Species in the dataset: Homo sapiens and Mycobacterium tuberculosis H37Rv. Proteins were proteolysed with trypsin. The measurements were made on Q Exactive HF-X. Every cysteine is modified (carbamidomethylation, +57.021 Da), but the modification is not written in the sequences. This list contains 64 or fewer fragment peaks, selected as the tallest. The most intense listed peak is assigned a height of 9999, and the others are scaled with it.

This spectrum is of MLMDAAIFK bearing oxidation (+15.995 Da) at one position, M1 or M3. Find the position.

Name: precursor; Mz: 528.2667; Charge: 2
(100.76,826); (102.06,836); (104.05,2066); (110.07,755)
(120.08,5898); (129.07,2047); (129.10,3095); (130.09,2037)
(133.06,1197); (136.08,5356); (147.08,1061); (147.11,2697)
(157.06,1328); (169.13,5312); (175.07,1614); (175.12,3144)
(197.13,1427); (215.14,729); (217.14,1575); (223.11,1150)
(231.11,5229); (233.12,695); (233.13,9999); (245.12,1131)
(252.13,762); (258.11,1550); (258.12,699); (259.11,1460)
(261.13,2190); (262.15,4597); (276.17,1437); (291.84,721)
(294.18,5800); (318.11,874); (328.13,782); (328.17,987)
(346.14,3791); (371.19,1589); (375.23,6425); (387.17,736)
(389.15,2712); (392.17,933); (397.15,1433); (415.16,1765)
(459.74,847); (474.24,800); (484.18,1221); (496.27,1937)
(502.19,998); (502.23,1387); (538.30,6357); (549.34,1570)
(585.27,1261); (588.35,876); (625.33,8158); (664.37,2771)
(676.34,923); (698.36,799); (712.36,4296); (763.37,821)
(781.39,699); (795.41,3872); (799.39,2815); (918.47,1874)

The modification is on M1: M[Oxidation]LMDAAIFK. Checked against b2+ at 261.13 and y7+ at 795.41: M1 fits, no fit for M3.

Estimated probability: 99%
Peak assignments:
m/z 104.05: immonium M
m/z 120.08: immonium F
m/z 129.10: y1-H2O+
m/z 130.09: y1-NH3+
m/z 147.11: y1+
m/z 197.13: b2-CH4SO+
m/z 233.13: a2+
m/z 258.11: int. DAA
m/z 261.13: b2+
m/z 276.17: y2-H2O+
m/z 294.18: y2+
m/z 318.11: int. MDA
m/z 328.17: b3-CH4SO+
m/z 371.19: int. DAAI
m/z 389.15: int. MDAA
m/z 392.17: b3+
m/z 496.27: p-CH4SO++
m/z 549.34: y5+
m/z 585.27: b6-CH4SO+
m/z 664.37: y6+
m/z 795.41: y7+